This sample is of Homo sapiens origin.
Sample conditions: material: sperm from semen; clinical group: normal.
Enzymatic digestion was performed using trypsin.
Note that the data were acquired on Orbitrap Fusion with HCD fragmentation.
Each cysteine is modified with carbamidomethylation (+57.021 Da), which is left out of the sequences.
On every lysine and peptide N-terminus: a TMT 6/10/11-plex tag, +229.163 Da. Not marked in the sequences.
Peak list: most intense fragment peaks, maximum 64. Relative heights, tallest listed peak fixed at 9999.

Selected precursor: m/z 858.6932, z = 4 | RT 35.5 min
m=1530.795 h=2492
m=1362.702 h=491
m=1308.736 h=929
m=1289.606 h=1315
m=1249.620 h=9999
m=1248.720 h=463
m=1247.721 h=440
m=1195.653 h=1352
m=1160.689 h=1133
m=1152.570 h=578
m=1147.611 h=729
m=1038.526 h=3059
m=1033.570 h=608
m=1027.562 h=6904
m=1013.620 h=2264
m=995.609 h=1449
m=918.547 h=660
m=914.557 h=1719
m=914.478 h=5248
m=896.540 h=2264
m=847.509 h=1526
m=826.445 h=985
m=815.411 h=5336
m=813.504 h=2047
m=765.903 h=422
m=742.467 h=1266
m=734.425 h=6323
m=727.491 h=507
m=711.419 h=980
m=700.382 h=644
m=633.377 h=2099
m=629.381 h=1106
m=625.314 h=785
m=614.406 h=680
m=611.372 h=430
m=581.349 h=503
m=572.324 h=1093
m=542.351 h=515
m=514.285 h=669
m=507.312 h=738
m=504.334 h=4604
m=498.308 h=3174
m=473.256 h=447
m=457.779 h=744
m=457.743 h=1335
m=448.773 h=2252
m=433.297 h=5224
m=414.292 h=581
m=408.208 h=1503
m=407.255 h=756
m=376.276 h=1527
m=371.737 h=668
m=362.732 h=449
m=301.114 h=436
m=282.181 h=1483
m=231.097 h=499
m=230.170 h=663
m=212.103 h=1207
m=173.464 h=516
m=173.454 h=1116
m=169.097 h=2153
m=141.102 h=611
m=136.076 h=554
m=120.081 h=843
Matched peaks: 376.276 = y1 | 433.297 = y2 | 504.334 = y3 | 633.377 = y4 | 734.425 = y5 | 847.509 = y6 | 918.547 = y7 | 1033.570 = y8 | 1147.611 = y9 | 414.292 = b2 | 542.351 = b3 | 629.381 = b4 | 742.467 = b5 | 813.504 = b6 | 914.557 = b7 | 1013.620 = b8 | 1160.689 = b9 | 1247.721 = b10 | 611.372 = b4-18 | 896.540 = b7-18 | 995.609 = b8-18 | 301.114 = internal-NDA | 120.081 = F immonium | 136.076 = Y immonium | 230.170 = tag ion | 1248.720 = b10 13C
Ranked matches: {"ALQSLATVFSSSGYQGETDLNDAITEAGK": 0.99}
Modified residues: only the fixed ones
Elemental formula: C143[13C]8H241N35[15N]2O53
Error: -2.1 ppm
Intensity explained: 39%
Backbone bonds with an ion: 18 of 28
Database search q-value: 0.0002
Organism: Homo sapiens
Neutral mass: 3430.744 Da